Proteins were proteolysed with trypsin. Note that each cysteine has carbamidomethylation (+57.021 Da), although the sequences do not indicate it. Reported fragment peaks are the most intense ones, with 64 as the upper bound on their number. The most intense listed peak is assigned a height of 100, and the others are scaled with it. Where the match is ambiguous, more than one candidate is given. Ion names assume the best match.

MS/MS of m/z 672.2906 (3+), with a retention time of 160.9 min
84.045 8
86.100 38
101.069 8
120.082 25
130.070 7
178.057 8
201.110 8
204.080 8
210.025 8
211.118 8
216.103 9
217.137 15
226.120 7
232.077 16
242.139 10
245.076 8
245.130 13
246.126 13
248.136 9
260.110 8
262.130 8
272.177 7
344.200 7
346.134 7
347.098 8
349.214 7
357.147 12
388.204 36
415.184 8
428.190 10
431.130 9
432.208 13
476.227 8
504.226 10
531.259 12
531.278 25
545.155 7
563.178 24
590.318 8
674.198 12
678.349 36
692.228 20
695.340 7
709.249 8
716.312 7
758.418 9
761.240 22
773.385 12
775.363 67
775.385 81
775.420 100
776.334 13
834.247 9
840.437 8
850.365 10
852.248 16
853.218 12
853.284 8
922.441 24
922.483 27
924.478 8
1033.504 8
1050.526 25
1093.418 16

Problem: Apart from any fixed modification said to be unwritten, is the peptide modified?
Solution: No modification to report.

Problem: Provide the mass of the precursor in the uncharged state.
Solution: That works out to 2013.850 Da: (m/z − 1.00728) × 3.

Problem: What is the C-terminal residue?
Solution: Arginine, R.

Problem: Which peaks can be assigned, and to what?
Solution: y6+ (775.39), y12-H2O++ (775.36), immonium L/I (86.10), y5+ (678.35), y6++ (388.20), y4+ (531.28), immonium F (120.08), y8+ (1050.53), b5+ (563.18), y7+ (922.44), b6+ (692.23), b7+ (852.25), b2+ (232.08), b9+ (1093.42), internal FP-CO (217.14), y3+ (432.21), internal FP (245.13), b6-H2O+ (674.20), internal PFVC (504.23), b7-H2O+ (834.25), immonium Q (101.07), internal VC (260.11), immonium E-H2O (84.05), internal DE (245.08), y3-NH3+ (415.18), a2+ (204.08), b3+ (347.10), y8-NH3+ (1033.50), y2+ (272.18), internal PFV (344.20), internal TDE (346.13), b5-H2O+ (545.16)

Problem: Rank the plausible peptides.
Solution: CADTDECIQFPFVCPR
Confidence: confident

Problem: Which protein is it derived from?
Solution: Cartilage acidic protein 1 isoform X1 (LOC108697469, A0A8J1LBQ2), residues 586 to 601; the same sequence is also encoded elsewhere (other genes: 1).

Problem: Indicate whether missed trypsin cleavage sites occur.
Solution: No.

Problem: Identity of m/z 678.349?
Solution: The annotation at m/z 678.349 is y5+, which stands for the last 5 residues (FVCPR), charge 1+.